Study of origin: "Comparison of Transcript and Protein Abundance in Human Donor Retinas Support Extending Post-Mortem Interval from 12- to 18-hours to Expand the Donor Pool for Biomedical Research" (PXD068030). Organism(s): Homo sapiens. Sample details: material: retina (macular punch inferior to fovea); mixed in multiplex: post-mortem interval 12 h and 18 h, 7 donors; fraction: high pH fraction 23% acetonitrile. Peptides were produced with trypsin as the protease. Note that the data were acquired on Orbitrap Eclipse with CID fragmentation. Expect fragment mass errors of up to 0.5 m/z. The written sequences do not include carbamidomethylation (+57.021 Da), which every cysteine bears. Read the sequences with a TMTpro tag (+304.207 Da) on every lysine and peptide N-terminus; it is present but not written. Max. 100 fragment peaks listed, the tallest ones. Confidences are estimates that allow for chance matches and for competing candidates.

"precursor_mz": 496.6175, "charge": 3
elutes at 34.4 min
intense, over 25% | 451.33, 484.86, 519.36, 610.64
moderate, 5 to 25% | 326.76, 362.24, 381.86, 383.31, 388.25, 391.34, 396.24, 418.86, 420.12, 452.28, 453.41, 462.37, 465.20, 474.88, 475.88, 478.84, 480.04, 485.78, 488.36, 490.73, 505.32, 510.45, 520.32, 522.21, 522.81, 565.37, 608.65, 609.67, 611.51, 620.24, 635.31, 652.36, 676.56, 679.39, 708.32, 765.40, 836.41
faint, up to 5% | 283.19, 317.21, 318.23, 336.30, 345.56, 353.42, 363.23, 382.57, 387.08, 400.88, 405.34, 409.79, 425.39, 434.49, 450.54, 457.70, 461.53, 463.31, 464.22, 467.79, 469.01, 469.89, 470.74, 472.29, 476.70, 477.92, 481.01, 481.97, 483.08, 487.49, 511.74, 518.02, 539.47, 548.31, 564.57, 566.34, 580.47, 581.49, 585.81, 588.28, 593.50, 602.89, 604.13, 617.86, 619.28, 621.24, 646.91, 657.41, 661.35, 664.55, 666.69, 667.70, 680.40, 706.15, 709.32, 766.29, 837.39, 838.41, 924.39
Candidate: M[Oxidation]AELASNK
P(correct): 99%
Next best: none
Modifications: oxidation on M1
Theoretical neutral mass: 1486.8311 Da
Mass error: -0.3 ppm
Share of listed intensity explained: 19%
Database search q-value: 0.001
Protein match: Spectrin beta chain, non-erythrocytic 1 (SPTBN1, Q01082)
Peptide ends: one end was not made by the enzyme
Peaks accounted for: 451.33: y1+; 565.37: y2+; 765.40: b4+; 836.41: b5+; 462.37: b6++; 418.86: b5++ or y5++; 510.45: b7-H2O++ or y7-NH3++; 652.36: y3+ or b3+; 490.73: parent-H2O+++; 566.34: y2+ M+1; 766.29: b4+ M+1; 837.39: b5+ M+1